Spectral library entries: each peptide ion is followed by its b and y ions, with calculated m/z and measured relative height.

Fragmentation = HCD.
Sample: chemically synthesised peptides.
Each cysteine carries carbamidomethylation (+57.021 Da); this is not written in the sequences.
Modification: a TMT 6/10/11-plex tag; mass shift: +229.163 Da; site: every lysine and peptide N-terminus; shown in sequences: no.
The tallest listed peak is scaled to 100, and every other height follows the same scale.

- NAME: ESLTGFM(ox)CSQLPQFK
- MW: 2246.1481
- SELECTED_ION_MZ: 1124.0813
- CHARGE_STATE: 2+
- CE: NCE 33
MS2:
359.213 <14> "b1"
376.276 <23> "y1"
446.245 <11> "b2"
523.344 <18> "y2"
559.329 <17> "b3"
651.403 <4> "y3"
660.377 <16> "b4"
717.398 <9> "b5"
748.456 <100> "y4"
861.540 <15> "y5"
864.466 <15> "b6"
989.598 <3> "y6"
1011.502 <4> "b7"
1076.630 <7> "y7"
1236.661 <4> "y8"
1386.623 <5> "b10"
1499.707 <7> "b11"
1587.786 <1> "y11"

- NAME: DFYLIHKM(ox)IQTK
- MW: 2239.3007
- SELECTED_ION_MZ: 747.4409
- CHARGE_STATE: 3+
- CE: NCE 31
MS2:
345.197 <50> "b1"
376.276 <50> "y1"
477.323 <25> "y2"
492.266 <25> "b2"
605.382 <50> "y3"
611.883 <50> "y6 2+"
655.329 <50> "b3"
680.413 <50> "y7 2+"
688.411 <100> "b7 2+"
718.466 <50> "y4"
761.928 <25> "b8 2+"
768.413 <75> "b4"
865.501 <25> "y5"
881.497 <75> "b5"
882.500 <50> "b10 2+"
948.563 <25> "y11 2+"
1018.556 <25> "b6"

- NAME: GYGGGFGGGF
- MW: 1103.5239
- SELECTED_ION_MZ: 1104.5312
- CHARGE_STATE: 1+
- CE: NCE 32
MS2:
166.086 <3> "y1"
223.108 <3> "y2"
280.129 <2> "y3"
287.192 <49> "b1"
337.151 <5> "y4"
450.255 <74> "b2"
484.219 <4> "y5"
507.276 <59> "b3"
541.241 <3> "y6"
564.298 <57> "b4"
598.262 <2> "y7"
621.319 <100> "b5"
655.283 <6> "y8"
768.388 <90> "b6"
818.347 <7> "y9"
825.409 <70> "b7"
882.431 <66> "b8"
939.452 <50> "b9"

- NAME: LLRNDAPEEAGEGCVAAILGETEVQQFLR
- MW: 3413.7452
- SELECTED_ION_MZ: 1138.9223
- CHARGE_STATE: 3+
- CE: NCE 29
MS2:
175.119 <6> "y1"
288.203 <3> "y2"
343.254 <4> "b1"
421.258 <30> "b5 2+"
435.271 <5> "y3"
456.338 <1> "b2"
456.777 <5> "b6 2+"
505.303 <2> "b7 2+"
563.330 <7> "y4"
569.825 <4> "b8 2+"
612.439 <1> "b3"
634.346 <9> "b9 2+"
660.351 <2> "y11 2+"
669.864 <5> "b10 2+"
691.389 <10> "y5"
698.375 <4> "b11 2+"
716.893 <1> "y12 2+"
726.482 <1> "b4"
762.896 <21> "b12 2+"
790.457 <10> "y6"
791.407 <9> "b13 2+"
841.509 <25> "b5"
871.422 <42> "b14 2+"
912.546 <13> "b6"
919.500 <10> "y7"
920.957 <45> "b15 2+"
956.475 <73> "b16 2+"
991.994 <100> "b17 2+"
1020.547 <23> "y8"
1048.536 <59> "b18 2+"
1105.078 <30> "b19 2+"
1133.589 <27> "b20 2+"
1138.642 <36> "b8"
1149.590 <14> "y9"
1198.110 <8> "b21 2+"
1206.611 <98> "y10"
1252.110 <1> "y23 2+"
1267.684 <6> "b9"
1287.629 <2> "y24 2+"
1313.155 <4> "b23 2+"
1319.695 <73> "y11"
1338.721 <5> "b10"
1362.689 <3> "b24 2+"
1395.743 <3> "b11"
1426.719 <2> "b25 2+"
1432.779 <27> "y12"
1480.214 <1> "y27 2+"
1503.817 <25> "y13"
1524.786 <8> "b12"
1574.854 <24> "y14"
1581.807 <3> "b13"
1620.824 <2> "b28 2+"
1673.922 <4> "y15"
1741.838 <2> "b14"
1833.953 <2> "y16"
1840.906 <2> "b15"
1890.974 <3> "y17"
1911.943 <2> "b16"
1982.980 <3> "b17"

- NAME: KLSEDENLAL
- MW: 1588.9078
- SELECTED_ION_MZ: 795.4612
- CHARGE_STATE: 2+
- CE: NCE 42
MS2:
132.102 <5> "y1"
203.139 <4> "y2"
516.310 <100> "b5 2+"
580.832 <52> "b6 2+"
587.428 <10> "b1"
637.853 <77> "b7 2+"
694.395 <5> "b8 2+"
700.512 <3> "b2"
916.587 <2> "b4"
1031.614 <7> "b5"
1160.656 <3> "b6"
1274.699 <7> "b7"

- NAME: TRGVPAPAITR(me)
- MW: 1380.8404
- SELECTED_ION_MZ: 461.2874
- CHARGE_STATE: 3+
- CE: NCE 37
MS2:
189.135 <92> "y1"
244.163 <16> "b2 2+"
272.674 <26> "b3 2+"
286.182 <42> "y5 2+"
290.182 <7> "y2"
322.208 <11> "b4 2+"
331.218 <6> "b1"
370.734 <31> "b5 2+"
403.266 <21> "y3"
406.253 <33> "b6 2+"
454.779 <23> "b7 2+"
474.303 <36> "y4"
487.319 <3> "b2"
490.298 <63> "b8 2+"
526.322 <5> "y10 2+"
544.340 <4> "b3"
546.840 <20> "b9 2+"
571.356 <100> "y5"
597.364 <7> "b10 2+"
642.393 <23> "y6"
643.409 <17> "b4"
739.446 <38> "y7"
740.462 <16> "b5"
811.499 <11> "b6"
895.536 <6> "y9"
979.589 <8> "b8"